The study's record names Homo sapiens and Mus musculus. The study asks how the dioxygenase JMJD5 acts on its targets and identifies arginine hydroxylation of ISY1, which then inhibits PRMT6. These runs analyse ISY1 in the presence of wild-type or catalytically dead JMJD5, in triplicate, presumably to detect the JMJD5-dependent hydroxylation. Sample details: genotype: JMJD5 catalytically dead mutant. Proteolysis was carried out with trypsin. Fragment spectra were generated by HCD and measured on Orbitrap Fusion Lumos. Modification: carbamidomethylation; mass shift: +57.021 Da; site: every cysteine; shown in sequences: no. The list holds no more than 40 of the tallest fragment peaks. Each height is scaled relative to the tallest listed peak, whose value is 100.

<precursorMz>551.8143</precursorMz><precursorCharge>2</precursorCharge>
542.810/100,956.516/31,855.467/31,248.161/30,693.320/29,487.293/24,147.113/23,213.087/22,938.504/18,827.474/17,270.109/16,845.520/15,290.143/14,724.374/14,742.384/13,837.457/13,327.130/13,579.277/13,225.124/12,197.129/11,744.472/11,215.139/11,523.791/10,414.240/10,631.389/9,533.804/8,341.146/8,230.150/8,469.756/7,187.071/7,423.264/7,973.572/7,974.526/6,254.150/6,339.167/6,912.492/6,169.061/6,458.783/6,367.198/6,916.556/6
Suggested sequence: EGATIRNITK [confident]
PTMs: none | Formula: C46H83N15O16 | Matched intensity: 71% | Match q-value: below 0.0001 | Observed mass: 1101.614 Da
Assignments: 542.810 is parent-H2O++, 956.516 is b9, 855.467 is b8, 248.161 is y2, 487.293 is y9++, 147.113 is y1, 938.504 is b9-H2O, 827.474 is a8, 845.520 is y7, 724.374 is b7-H2O, 742.384 is b7, 837.457 is b8-H2O, 197.129 is internal TI-H2O, 744.472 is y6, 215.139 is internal TI, 631.389 is y5, 341.146 is b4-H2O, 230.150 is y2-H2O, 469.756 is b9-H2O++, 187.071 is b2, 423.264 is y7++, 973.572 is y9, 169.061 is b2-H2O, 458.783 is y8++, 916.556 is y8